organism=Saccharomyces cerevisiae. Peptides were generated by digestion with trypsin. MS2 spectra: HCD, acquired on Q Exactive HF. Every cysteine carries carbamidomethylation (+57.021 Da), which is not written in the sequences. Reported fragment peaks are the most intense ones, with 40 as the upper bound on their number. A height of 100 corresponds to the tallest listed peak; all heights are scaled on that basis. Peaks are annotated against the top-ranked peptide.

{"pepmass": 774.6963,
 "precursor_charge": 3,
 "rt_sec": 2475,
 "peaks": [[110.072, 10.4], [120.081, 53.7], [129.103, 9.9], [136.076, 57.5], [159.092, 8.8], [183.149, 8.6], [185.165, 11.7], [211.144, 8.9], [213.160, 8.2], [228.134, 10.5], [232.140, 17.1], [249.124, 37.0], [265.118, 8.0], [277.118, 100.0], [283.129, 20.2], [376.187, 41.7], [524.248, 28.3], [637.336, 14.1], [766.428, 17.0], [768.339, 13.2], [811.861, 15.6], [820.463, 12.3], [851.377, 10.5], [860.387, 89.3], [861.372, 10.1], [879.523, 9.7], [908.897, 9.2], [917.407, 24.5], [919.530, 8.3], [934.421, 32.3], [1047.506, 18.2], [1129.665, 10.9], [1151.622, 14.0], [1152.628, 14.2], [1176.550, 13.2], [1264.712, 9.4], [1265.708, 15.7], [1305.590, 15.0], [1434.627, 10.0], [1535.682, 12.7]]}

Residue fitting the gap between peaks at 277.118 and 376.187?
The gap comes to 99.069. The residue that fits is valine (V), residue mass 99.068.

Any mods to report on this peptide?
None.

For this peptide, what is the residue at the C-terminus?
Arginine, written R.

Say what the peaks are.
b2 at 277.118 | y14(2+) at 860.387 | imm Y at 136.076 | imm F at 120.081 | b3 at 376.187 | a2 at 249.124 | y7 at 934.421 | y4 at 524.248 | y15(2+) at 917.407 | y8 at 1047.506 | y2 at 232.140 | y13(2+) at 811.861 | y10 at 1305.590 | y5 at 637.336 | y9 at 1176.550 | y12(2+) at 768.339 | y12 at 1535.682 | internal-VI-CO at 185.165 | internal-IN at 228.134 | y14-H2O(2+) at 851.377 | imm H at 110.072 | y11 at 1434.627 | y15-NH3(2+) at 908.897 | internal-VI at 213.160

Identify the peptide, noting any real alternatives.
FEVINPSTEEEICHIYEGR - very high, 99%

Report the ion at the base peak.
At m/z 277.118: b2, corresponding to the first 2 residues (FE), charge 1+.

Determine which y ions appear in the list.
y2, y4, y5, y7, y8, y9, y10, y11, y12, y13, y14 and y15.